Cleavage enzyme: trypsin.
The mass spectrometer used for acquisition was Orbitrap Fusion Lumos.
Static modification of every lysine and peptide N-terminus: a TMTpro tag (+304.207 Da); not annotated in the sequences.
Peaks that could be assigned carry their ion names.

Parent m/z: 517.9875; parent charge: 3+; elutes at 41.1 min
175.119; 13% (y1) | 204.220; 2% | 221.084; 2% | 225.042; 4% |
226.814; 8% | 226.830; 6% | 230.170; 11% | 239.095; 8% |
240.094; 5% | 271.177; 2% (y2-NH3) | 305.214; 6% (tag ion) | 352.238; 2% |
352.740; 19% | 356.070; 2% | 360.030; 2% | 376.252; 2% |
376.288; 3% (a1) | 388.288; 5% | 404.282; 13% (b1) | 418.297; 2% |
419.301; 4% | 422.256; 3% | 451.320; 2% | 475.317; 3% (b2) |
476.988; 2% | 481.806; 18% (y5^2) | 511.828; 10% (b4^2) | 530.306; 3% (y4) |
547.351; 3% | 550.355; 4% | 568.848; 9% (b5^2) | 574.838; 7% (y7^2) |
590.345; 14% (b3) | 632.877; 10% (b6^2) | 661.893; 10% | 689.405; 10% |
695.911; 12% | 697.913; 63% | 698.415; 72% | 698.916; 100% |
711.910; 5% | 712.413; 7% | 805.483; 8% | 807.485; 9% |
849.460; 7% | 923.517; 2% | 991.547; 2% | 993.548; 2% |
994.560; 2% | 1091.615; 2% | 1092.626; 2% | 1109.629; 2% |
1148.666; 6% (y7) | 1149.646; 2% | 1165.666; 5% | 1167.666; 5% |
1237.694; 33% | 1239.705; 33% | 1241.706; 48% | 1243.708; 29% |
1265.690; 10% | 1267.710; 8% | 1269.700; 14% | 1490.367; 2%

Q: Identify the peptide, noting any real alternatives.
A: VADKNQLR 99%